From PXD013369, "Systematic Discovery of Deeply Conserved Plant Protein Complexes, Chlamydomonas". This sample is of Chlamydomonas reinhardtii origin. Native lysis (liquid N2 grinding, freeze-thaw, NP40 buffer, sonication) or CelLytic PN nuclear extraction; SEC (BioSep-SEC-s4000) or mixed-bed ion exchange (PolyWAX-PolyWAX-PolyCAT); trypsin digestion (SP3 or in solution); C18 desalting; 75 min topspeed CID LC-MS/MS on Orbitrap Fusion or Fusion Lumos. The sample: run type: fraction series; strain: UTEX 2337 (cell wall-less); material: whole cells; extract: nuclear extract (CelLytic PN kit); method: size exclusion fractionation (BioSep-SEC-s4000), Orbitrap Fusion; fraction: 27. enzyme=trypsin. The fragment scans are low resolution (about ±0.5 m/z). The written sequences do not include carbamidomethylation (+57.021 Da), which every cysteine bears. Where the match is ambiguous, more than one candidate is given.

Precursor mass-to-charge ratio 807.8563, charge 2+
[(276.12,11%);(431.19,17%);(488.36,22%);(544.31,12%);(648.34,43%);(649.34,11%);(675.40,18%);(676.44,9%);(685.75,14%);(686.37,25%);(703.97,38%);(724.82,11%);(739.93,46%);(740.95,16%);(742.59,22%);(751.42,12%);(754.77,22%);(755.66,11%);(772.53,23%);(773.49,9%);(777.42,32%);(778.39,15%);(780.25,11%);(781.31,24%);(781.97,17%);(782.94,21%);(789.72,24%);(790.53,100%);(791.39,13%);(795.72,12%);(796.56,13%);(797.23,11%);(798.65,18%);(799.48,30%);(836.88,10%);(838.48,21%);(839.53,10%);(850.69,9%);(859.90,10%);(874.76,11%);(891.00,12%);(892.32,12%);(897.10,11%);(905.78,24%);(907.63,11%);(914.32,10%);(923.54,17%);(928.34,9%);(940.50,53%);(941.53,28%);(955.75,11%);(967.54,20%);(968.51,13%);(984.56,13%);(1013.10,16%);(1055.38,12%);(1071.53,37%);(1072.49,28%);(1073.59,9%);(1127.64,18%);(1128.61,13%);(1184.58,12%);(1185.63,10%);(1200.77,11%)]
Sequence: IMWLMYECPDTR, 0.99
Modifications: only the fixed ones
Calculated monoisotopic mass: 1613.7040 Da
Precursor error: -3.7 ppm
Cleavages seen: 8 of 11
Interpreted peaks:
- y2, 276.12
- b3, 431.19
- y4, 488.36
- b4, 544.31
- y5, 648.34
- y5 M+1, 649.34
- b5, 675.40
- b5 M+1, 676.44
- y11^2+, 751.42
- y6, 777.42
- y6 M+1, 778.39
- b6, 838.48
- b6 M+1, 839.53
- y7, 940.50
- y7 M+1, 941.53
- b7, 967.54
- b7 M+1, 968.51
- y8, 1071.53
- y8 M+1, 1072.49
- b8, 1127.64
- b8 M+1, 1128.61
- y9, 1184.58
- y9 M+1, 1185.63